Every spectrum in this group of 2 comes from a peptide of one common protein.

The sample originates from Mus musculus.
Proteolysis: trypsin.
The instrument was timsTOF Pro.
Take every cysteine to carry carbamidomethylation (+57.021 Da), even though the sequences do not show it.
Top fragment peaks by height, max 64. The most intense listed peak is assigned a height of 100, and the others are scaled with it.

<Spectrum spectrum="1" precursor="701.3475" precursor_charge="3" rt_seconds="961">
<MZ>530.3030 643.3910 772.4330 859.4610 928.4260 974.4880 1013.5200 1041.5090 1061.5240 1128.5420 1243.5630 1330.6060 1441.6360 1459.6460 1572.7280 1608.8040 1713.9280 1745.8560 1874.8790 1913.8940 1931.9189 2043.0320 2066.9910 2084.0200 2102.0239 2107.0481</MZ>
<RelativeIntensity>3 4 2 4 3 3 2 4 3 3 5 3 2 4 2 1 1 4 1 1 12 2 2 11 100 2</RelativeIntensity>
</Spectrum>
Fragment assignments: y4 (530.3030), y5 +L (643.3910), y6 +E (772.4330), y7 +S (859.4610), y8 +D (974.4880), y9 +S (1061.5240), y13 (1608.8040), y14 +H (1745.8560), y15 +E (1874.8790), y16 +G (1931.9189), b8 (928.4260), b9 +L (1041.5090), b10 +S (1128.5420), b11 +D (1243.5630), b12 +S (1330.6060), b13 +E (1459.6460), b14 +L (1572.7280), y16-H2O (1913.8940), b13-H2O (1441.6360), a9 (1013.5200), p (2102.0239)
Peptide matches:
1) GLGEHRDYLSDSELNQLR: 99%

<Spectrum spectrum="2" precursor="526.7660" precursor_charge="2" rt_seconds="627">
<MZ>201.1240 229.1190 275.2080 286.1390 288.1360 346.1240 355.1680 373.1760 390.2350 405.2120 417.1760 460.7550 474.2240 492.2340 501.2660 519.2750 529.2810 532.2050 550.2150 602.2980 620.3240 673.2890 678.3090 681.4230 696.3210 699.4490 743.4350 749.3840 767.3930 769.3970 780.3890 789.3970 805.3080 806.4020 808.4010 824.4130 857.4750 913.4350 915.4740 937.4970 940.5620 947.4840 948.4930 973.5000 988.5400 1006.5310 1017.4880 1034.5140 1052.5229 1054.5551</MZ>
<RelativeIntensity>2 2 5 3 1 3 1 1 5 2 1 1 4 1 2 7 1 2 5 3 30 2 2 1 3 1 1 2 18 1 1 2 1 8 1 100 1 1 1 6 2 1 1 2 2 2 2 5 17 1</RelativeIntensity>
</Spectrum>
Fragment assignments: y2 +KK (275.2080), y3 +D (390.2350), y4 +E (519.2750), y5 +T (620.3240), y6 +F (767.3930), y7 +G (824.4130), y8 +L (937.4970), b2 +DL (229.1190), b3 +G (286.1390), y4-H2O (501.2660), y6-H2O (749.3840), y7-H2O (806.4020), a2 (201.1240), p (1052.5229), internal TED (346.1240)
Peptide matches:
1) DLGFTEDKK: 99%

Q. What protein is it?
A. Protein bassoon (Bsn, O88737).